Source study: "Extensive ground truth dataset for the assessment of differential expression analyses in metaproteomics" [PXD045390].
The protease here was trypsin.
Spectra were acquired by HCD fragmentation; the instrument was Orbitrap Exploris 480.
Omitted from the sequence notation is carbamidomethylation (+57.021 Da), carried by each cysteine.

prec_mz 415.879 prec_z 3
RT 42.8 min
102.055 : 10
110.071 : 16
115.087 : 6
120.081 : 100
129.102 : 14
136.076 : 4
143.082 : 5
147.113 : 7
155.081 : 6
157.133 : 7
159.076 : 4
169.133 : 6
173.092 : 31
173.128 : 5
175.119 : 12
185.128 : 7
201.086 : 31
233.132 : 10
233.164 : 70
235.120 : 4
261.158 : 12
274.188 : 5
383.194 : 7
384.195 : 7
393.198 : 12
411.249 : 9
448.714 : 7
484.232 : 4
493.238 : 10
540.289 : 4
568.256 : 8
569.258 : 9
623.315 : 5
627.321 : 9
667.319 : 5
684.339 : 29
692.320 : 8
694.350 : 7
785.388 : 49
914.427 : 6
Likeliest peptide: FIAETGSEHVR (prob. 0.99)
PTMs: none
Share of listed intensity explained: 81%
Cleavages seen: 9 of 10
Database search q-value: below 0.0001
Residues the ladder does not order: F1-I2
Annotated peaks:
175.119 y1
274.188 y2
411.249 y3
540.289 y4
627.321 y5
684.339 y6
785.388 y7
393.198 y7 2+
914.427 y8
493.238 y9 2+
261.158 b2
667.319 y6-NH3
384.195 y7-H2O 2+
448.714 y8-H2O 2+
484.232 y9-H2O 2+
233.164 a2
623.315 precursor 2+
157.133 int IA-CO
159.076 int TG
173.092 int AE-CO
185.128 int IA
201.086 int AE
102.055 immonium E
110.071 immonium H
120.081 immonium F